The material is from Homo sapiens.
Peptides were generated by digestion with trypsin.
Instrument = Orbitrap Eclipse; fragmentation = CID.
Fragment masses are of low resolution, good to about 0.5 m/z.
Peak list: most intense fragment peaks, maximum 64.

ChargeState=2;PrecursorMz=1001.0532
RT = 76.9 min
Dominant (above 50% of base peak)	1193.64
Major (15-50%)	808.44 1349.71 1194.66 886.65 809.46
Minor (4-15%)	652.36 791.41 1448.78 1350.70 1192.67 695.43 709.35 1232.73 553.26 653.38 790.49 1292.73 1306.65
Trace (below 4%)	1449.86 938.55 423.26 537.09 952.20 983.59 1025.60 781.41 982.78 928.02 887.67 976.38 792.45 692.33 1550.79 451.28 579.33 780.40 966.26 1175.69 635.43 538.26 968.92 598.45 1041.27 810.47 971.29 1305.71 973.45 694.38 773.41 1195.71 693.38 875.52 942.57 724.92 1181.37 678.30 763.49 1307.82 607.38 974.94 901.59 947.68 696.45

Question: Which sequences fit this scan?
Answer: NDPLLVGVPASENPFK[+304.2071] (confidence 99%)

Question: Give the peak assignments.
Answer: b4-NH3 (423.26), y1 (451.28), b5 (553.26), b6 (652.36), b6 isotope (653.38), b7-NH3 (692.33), y3 (695.43), y3 isotope (696.45), b7 (709.35), y12^2 (781.41), b8-H2O (790.49), b8-NH3 or y4-H2O (791.41), b8 (808.44), y4 (809.46), y4 isotope (810.47), y14^2 (886.65), y5 (938.55), y6 (1025.60), b12 (1192.67), y8 (1193.64), y8 isotope (1194.66), y9 (1292.73), b13 (1306.65), b13 isotope (1307.82), y10 (1349.71), y10 isotope (1350.70), y11 (1448.78), y11 isotope (1449.86), b15 (1550.79)

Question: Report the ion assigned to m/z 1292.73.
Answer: At m/z 1292.73 the ion is y9, which denotes the last 9 residues (VPASENPFK), charge 1+.

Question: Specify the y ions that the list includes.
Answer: y1, y3, y4, y5, y6, y8, y9, y10, y11, y12 and y14.

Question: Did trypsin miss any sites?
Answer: None present.

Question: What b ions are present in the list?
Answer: b5, b6, b7, b8, b12, b13 and b15.